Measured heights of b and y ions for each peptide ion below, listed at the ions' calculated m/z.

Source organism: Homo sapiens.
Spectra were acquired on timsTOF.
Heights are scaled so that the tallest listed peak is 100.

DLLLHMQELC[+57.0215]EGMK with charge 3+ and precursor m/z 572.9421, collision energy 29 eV
```
229.118:83% (b2)
278.153:62% (y2)
335.175:62% (y3)
426.226:83% (b7(2+))
464.217:55% (y4)
624.248:34% (y5)
631.770:100% (y10(2+))
688.312:49% (y11(2+))
723.386:41% (b6)
737.332:39% (y6)
744.854:64% (y12(2+))
866.375:58% (y7)
980.487:44% (b8)
994.433:24% (y8)
1125.474:47% (y9)
```

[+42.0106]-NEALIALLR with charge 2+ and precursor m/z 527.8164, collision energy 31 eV
```
286.103:36% (b2)
288.203:32% (y2)
357.140:82% (b3)
401.287:35% (y3)
470.225:19% (b4)
472.324:100% (y4)
583.309:30% (b5)
585.408:82% (y5)
698.492:97% (y6)
769.529:52% (y7)
898.572:24% (y8)
```

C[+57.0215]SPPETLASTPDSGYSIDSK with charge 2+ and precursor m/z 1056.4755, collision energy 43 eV
```
345.123:45% (b3)
349.172:96% (y3)
442.175:30% (b4)
549.288:34% (y5)
672.266:43% (b6)
769.373:38% (y7)
785.350:52% (b7)
856.387:30% (b8)
856.405:100% (y8)
1044.467:24% (b10)
1068.484:48% (y10)
1169.532:48% (y11)
1256.546:52% (b12)
1256.564:41% (y12)
1327.601:55% (y13)
1400.600:35% (b14)
1563.663:30% (b15)
```

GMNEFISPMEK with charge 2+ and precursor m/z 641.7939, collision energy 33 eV
```
432.155:64% (b4)
504.249:64% (y4)
579.223:23% (b5)
591.281:100% (y5)
692.307:50% (b6)
704.365:61% (y6)
779.339:52% (b7)
851.433:76% (y7)
980.476:15% (y8)
1094.519:21% (y9)
```

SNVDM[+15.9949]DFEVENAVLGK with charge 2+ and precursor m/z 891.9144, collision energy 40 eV
```
301.151:83% (b3)
317.218:74% (y3)
416.178:50% (b4)
416.287:33% (y4)
487.324:50% (y5)
563.213:27% (b5)
601.367:35% (y6)
678.240:100% (b6)
730.409:50% (y7)
825.308:57% (b7)
829.478:42% (y8)
954.351:55% (b8)
958.520:38% (y9)
1053.419:35% (b9)
1105.589:72% (y10)
1182.462:33% (b10)
1220.616:48% (y11)
1296.505:57% (b11)
1367.542:40% (b12)
1367.651:23% (y12)
1482.678:60% (y13)
1579.694:48% (b14)
```

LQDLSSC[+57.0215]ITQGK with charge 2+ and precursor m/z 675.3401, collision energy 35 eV
```
204.134:25% (y2)
242.150:56% (b2)
332.193:38% (y3)
357.177:27% (b3)
433.241:7% (y4)
470.261:20% (b4)
546.325:8% (y5)
557.293:27% (b5)
644.325:12% (b6)
706.355:64% (y6)
793.387:50% (y7)
880.419:100% (y8)
917.440:9% (b8)
993.503:54% (y9)
1018.487:25% (b9)
1108.530:47% (y10)
1236.589:19% (y11)
```